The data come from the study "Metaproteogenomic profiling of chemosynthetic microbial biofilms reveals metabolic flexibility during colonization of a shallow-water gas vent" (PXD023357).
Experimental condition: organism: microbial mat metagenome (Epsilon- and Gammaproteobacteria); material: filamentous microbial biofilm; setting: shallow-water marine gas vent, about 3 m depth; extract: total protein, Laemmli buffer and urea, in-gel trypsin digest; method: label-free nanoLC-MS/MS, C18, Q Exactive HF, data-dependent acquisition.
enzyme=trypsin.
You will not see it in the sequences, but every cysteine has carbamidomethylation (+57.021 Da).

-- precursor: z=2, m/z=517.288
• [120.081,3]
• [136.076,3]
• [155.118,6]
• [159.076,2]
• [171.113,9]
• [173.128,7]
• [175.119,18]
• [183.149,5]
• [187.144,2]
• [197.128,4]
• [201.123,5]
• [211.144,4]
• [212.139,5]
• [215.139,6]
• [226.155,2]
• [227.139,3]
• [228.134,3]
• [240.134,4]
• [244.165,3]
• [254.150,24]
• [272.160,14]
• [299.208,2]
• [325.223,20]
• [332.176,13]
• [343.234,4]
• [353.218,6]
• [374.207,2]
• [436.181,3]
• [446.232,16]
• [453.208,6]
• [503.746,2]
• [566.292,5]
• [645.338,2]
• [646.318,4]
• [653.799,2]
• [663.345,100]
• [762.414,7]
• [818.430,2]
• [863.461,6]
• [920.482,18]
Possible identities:
1. IGTVPIYDR, very high, 99%
Modifications: none; Formula: C47H76N12O14; Monoisotopic mass: 1032.5604 Da; Backbone bonds with an ion: 7 of 8; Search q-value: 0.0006; Precursor neutral mass: 1032.561 Da; Residues whose order the peaks leave open: Y7-D8
Interpreted peaks:
• [120.081,3] = unassigned
• [136.076,3] = imm(Y)
• [155.118,6] = unassigned
• [159.076,2] = int. GT
• [171.113,9] = b2
• [173.128,7] = int. TV-CO
• [175.119,18] = y1
• [183.149,5] = int. PI-CO
• [187.144,2] = unassigned
• [197.128,4] = int. VP
• [201.123,5] = int. TV
• [211.144,4] = int. PI
• [212.139,5] = unassigned
• [215.139,6] = unassigned
• [226.155,2] = unassigned
• [227.139,3] = unassigned
• [228.134,3] = unassigned
• [240.134,4] = unassigned
• [244.165,3] = a3
• [254.150,24] = b3-H2O
• [272.160,14] = b3
• [299.208,2] = unassigned
• [325.223,20] = unassigned
• [332.176,13] = y5²⁺
• [343.234,4] = unassigned
• [353.218,6] = b4-H2O
• [374.207,2] = int. PIY
• [436.181,3] = y3-NH3
• [446.232,16] = unassigned
• [453.208,6] = y3
• [503.746,2] = unassigned
• [566.292,5] = y4
• [645.338,2] = y5-H2O
• [646.318,4] = y5-NH3
• [653.799,2] = unassigned
• [663.345,100] = y5
• [762.414,7] = y6
• [818.430,2] = unassigned
• [863.461,6] = y7
• [920.482,18] = y8